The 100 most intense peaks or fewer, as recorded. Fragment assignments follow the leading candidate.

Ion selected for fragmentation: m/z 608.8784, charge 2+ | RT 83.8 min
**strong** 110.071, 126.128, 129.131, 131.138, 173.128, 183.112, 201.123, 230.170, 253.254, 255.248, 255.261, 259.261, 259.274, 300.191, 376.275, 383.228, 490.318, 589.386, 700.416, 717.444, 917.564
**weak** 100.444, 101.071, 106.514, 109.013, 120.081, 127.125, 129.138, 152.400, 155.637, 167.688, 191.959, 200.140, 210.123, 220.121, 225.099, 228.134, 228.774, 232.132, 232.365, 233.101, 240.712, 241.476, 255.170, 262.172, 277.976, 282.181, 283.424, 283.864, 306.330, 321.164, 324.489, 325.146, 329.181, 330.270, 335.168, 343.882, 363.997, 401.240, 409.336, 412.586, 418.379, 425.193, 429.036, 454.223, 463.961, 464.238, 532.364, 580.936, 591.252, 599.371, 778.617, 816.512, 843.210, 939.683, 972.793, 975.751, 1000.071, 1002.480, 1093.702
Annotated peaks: y1 +K[+229.1629] at 376.275, y2 +N at 490.318, y3 +V at 589.386, y4 +Q at 717.444, y5 +V at 816.512, y6 +T at 917.564, b2 +SL at 201.123, b3 +V at 300.191, b4 +T at 401.240, y4-17 at 700.416, b2-18 at 183.112, b3-18 at 282.181, b4-18 at 383.228, a2 at 173.128, internal-VQ-28 at 200.140, internal-VQ at 228.134, internal-TVQ at 329.181, imm(Q) at 101.071, tag ion at 230.170, tag reporter at 126.128, tag reporter at 127.125, tag reporter at 129.131, tag reporter at 129.138, tag reporter at 131.138
Peptide call: SLVTVQVNK[+229.1629]
ID confidence: very strong
Other contenders: none
Modifications: a TMT 6/10/11-plex tag on K9
Formula: C51[13C]4H98N13[15N]O16
Theoretical neutral mass: 1215.7390 Da
Precursor error: +2.7 ppm
Intensity explained: 64%
Backbone bonds with an ion: 7 of 8
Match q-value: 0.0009

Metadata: This one is from Mytilus galloprovincialis. Protein cleavage by trypsin. Measurements were performed with LTQ Orbitrap Elite as the instrument.